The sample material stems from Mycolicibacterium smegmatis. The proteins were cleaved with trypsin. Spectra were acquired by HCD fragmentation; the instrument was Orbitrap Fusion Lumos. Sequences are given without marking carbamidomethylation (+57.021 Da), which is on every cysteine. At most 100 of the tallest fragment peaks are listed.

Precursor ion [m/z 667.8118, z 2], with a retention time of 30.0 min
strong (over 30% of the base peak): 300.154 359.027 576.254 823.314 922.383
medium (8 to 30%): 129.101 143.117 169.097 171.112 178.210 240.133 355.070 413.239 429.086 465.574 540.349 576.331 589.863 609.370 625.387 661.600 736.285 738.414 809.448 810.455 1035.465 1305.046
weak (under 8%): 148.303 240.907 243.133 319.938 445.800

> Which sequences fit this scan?
* GLEIVSCPSCGR (confidence 99%)

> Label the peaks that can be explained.
143.117 is a2, 171.112 is b2, 243.133 is int(LE), 300.154 is b3, 413.239 is b4, 576.254 is y5, 736.285 is y6, 823.314 is y7, 922.383 is y8, 1035.465 is y9

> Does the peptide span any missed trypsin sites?
None were missed.

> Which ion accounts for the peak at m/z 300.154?
The signal at m/z 300.154 corresponds to b3, namely the first 3 residues (GLE), charge 1+.